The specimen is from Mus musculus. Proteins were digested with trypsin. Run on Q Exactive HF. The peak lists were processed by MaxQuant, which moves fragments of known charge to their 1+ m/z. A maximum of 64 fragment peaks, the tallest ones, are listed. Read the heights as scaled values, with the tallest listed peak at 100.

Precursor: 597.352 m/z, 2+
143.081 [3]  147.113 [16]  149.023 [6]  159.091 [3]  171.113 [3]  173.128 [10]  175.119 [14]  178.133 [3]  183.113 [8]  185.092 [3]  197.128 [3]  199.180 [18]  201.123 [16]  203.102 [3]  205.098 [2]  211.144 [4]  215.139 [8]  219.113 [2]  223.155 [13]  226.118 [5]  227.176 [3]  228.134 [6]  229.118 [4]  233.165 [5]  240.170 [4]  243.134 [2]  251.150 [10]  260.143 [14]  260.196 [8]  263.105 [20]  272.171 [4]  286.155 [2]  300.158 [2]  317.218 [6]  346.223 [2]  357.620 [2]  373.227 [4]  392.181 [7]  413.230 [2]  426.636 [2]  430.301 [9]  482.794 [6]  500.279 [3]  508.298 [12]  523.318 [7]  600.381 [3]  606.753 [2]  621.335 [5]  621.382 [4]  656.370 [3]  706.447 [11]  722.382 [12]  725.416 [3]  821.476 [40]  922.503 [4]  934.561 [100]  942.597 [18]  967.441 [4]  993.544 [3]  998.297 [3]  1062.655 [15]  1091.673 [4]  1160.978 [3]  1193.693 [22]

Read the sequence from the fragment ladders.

The 2+ precursor ion, m/z 597.352, has neutral mass 1192.689 Da.

y series (read from the C-terminus; start 19.018, water plus a proton):
y1 147.113: +128.095 = K
y2 260.196: +113.083 = L/I
y3 317.218: +57.022 = G
y4 430.301: +113.083 = L/I
y6 706.447: +276.146 = a gap that could be L/I + Y
y7 821.476: +115.029 = D
y8 934.561: +113.085 = L/I
y9 1062.655: +128.094 = K
From the last y ion up to MH+: 131.04 = M

We read the b series from the N-terminus, starting from a proton (1.007):
b2 260.143: +259.136 = a gap that could be K + M
b3 373.227: +113.084 = L/I

Result: MKLD{276.146}LGLK, incomplete where a mass is shown. Leu and Ile weigh the same, so both are written L.

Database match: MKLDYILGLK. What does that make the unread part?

Gap 276.146 -> YI (276.147)
Calculated mass 1192.689 Da; observed 1192.689 Da.

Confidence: 99%
Peak labels:
147.113: y1
171.113: LG internal
199.180: IL-CO internal
201.123: LD-CO internal
227.176: IL internal
229.118: LD internal
260.143: b2
260.196: y2
317.218: y3
373.227: b3
392.181: LDY internal
430.301: y4
523.318: y9-NH3^2+
706.447: y6
821.476: y7
934.561: y8
1062.655: y9
1193.693: precursor